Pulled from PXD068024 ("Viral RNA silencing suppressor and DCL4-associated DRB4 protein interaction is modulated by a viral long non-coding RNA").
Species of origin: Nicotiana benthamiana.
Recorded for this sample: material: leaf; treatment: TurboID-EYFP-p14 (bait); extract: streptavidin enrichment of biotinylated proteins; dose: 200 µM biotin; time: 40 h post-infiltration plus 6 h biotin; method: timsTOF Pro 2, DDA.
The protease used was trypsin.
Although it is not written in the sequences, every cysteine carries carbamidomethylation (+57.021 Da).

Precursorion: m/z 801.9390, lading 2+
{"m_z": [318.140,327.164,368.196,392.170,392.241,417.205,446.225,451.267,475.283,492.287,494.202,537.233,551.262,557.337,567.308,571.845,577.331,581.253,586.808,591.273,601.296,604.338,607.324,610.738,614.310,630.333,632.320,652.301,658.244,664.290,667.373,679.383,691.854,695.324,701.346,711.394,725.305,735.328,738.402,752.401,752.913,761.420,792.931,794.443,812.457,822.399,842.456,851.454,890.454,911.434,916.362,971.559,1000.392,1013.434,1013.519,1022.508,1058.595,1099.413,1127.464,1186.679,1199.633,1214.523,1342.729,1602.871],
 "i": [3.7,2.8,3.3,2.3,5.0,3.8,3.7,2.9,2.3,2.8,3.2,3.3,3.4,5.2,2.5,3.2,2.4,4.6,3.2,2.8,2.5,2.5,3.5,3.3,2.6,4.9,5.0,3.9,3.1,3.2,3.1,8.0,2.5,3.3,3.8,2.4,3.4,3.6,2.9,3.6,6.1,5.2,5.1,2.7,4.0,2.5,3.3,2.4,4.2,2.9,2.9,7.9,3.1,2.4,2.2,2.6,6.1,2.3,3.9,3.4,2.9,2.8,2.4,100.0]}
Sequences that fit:
  VSTEKSPLPTATFPK | 90%
Modified residues: none
Elemental formula: C73H119N17O23
Theoretical neutral mass: 1601.8665 Da
Share of listed intensity explained: 46%
Neutral mass: 1601.863 Da
Residues whose order the peaks leave open: S2-E4, P7-L8, P9-A11, T12-K15
Identified fragments: b4 417.205, y4 492.287, b6-H2O 614.310, b6 632.320, y14²⁺ 752.401, y7 761.420, p-H2O²⁺ 792.931, b8 842.456, y9 971.559, y10 1058.595, y11 1186.679, p 1602.871